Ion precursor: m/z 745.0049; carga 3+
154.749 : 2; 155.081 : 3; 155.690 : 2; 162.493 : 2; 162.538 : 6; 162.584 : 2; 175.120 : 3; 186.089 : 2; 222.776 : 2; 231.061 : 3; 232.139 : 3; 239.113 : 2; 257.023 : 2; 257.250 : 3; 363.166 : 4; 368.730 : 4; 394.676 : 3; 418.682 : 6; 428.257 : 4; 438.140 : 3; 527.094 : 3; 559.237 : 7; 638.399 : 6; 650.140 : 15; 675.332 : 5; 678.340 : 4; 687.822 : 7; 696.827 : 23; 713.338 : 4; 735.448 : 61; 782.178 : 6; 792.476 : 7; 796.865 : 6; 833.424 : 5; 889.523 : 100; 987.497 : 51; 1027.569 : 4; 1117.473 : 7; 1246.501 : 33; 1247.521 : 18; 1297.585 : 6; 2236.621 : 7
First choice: GKEKDDDEEAEPGPPLLAS[+79.9663]R
Estimated probability: 0.90
PTMs: phosphorylation on S19 | Molecular formula: C90H146N25O39P | Calculated monoisotopic mass: 2231.9947 Da | Bond coverage: 5 of 19 | Protein: APC membrane recruitment protein 2-like (LOC113110063, A0A6P6Q8G9)
Annotated peaks: 175.120 -> y_1, 833.424 -> y_7, 987.497 -> y_9, 394.676 -> b_7(2+), 1117.473 -> b_10, 559.237 -> b_10(2+), 1246.501 -> b_11, 428.257 -> y_4-H3PO4, 638.399 -> y_6-H3PO4, 735.448 -> y_7-H3PO4, 792.476 -> y_8-H3PO4, 889.523 -> y_9-H3PO4, 155.081 -> PG internal, 231.061 -> DD internal

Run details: The sample under study is from Carassius carassius. Experimental condition: material: brain; extract: phosphopeptides (TiO2 enrichment). Protease: trypsin. Instrument = Q Exactive.